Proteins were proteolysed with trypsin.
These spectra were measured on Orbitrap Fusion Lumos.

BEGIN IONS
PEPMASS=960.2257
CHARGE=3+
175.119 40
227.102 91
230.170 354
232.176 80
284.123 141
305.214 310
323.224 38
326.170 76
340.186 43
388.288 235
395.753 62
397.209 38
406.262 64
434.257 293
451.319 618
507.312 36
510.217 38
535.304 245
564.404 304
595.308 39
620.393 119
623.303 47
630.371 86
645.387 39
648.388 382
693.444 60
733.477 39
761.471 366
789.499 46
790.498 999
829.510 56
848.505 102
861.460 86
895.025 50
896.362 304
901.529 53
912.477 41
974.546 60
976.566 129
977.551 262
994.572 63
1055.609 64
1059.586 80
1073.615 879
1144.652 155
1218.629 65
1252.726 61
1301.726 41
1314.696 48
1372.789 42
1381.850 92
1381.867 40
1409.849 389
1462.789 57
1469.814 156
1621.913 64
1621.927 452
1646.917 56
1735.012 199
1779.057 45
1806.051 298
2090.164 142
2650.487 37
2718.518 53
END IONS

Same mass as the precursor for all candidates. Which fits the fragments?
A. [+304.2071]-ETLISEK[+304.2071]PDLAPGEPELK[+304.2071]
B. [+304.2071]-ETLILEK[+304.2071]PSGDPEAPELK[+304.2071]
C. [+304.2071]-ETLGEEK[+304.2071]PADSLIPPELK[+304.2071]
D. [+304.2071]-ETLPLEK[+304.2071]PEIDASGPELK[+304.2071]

A fits best.

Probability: 99%
Annotation: y1 (451.319), y2 (564.404), y3 (693.444), y4 (790.498), y4^2 (395.753), y6 (976.566), y7 (1073.615), y8 (1144.652), y11 (1469.814), b1 (434.257), b2 (535.304), b3 (648.388), b4 (761.471), b5 (848.505), b6 (977.551), b7 (1409.849), b9 (1621.927), b10 (1735.012), b11 (1806.051), y5-H2O (901.529), y7-H2O (1055.609), b3-H2O (630.371), a1 (406.262), a2 (507.312), a3 (620.393), a4 (733.477), a7 (1381.850), int(EP) (227.102), int(PGE) (284.123), int(PDL) (326.170), int(PEL) (340.186), int(PDLA) (397.209), int(PGEPE) (510.217), int(PGEPEL) (623.303), int(K[+304.2071]PD) (645.387), intact tag (305.214)